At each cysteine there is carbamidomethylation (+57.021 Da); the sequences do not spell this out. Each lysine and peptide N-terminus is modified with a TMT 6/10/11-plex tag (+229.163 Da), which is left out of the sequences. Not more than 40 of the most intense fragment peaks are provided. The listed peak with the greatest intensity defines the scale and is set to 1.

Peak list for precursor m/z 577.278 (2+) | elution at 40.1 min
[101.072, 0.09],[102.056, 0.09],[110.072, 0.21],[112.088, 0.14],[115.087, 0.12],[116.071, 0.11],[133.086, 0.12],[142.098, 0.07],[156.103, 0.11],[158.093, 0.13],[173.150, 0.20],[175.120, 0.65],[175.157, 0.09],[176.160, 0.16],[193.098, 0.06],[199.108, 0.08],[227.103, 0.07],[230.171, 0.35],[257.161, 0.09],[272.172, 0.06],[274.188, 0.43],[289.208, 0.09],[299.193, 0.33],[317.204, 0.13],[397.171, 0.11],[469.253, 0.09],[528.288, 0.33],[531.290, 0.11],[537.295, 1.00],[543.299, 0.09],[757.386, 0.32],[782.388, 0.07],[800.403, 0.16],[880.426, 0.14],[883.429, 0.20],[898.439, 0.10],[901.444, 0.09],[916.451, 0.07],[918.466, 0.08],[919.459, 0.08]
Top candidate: S(ph)PEQEVR, secure, 99%
PTMs: phosphorylation on S1; Elemental formula: C42[13C]4H78N12[15N]O19P; Intensity explained: 41%; Protein's organism: Mus musculus; Measured neutral mass: 1152.541 Da; Order not shown by the fragments: P2-E3, Q4-E5
Fragment annotation: 175.120 y1, 274.188 y2, 230.171 tag ion, 528.288 parent-H3PO4++, 757.386 y6, 112.088 imm R-NH3, 158.093 y1-NH3, 397.171 b1, 531.290 y4, 102.056 imm E, 101.072 imm Q, 257.161 y2-NH3, 782.388 b5-H3PO4

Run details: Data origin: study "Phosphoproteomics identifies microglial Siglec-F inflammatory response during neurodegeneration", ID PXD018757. The sample under study is from Mus musculus. Phosphoproteomics of mouse models of neurodegeneration (CK-p25, 5XFAD, Tau P301S) in hippocampus and cortex, compared with wild-type or control mice. TMT-multiplexed peptides were enriched for phosphotyrosine, MAPK/CDK substrate motifs or global phosphopeptides. Sample details: method: TMT labelled, phosphopeptide enrichment, LC-MS/MS. The protein sample was treated with trypsin for digestion. Fragmentation technique: HCD.